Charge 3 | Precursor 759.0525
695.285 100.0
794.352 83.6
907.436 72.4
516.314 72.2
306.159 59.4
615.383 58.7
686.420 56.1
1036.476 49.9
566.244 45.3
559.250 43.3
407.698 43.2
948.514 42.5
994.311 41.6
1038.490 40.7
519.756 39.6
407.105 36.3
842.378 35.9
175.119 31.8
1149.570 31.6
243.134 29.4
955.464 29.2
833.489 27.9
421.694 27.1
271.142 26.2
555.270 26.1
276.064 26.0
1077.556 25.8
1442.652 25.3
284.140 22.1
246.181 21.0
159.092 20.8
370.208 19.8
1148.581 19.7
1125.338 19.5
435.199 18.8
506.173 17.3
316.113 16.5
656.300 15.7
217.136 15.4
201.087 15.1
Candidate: FPEANPWLTAAEDFAVGNVVK (prob. 99%)
Modified residues: none
Chemical formula: C106H155N25O31
Calculated monoisotopic mass: 2274.1321 Da
Error: +1.6 ppm
Backbone bonds with an ion: 12 of 20
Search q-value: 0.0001
Observed mass: 2274.136 Da
Order not shown by the fragments: F1-N5, T9-A10, G17-V19, V20-K21
Fragment assignments:
516.314	y5
615.383	y6
686.420	y7
559.250	b5
948.514	y9
1038.490	b9-H2O
842.378	b7
955.464	b8
833.489	y8
271.142	internal VGN
1077.556	y10
1442.652	b13
246.181	y2
159.092	W immonium
370.208	internal VGNV
1148.581	y11
316.113	internal AED
656.300	b6
217.136	a2

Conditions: Proteins co-extracted from frozen feces (Qiagen AllPrep, APP buffer precipitation); 1 µg run into one SDS gel band, in-gel reduction, alkylation and trypsin digestion; nanoLC-MS/MS with a 120 min gradient on a Q Exactive HF, data-dependent top-10. Recorded for this sample: organism: human gut metagenome; material: feces; clinical group: healthy; extract: protein fraction from sequential DNA/RNA/protein extraction, in-gel tryptic digest. Proteolytic enzyme: trypsin. The peptides were measured on Q Exactive HF.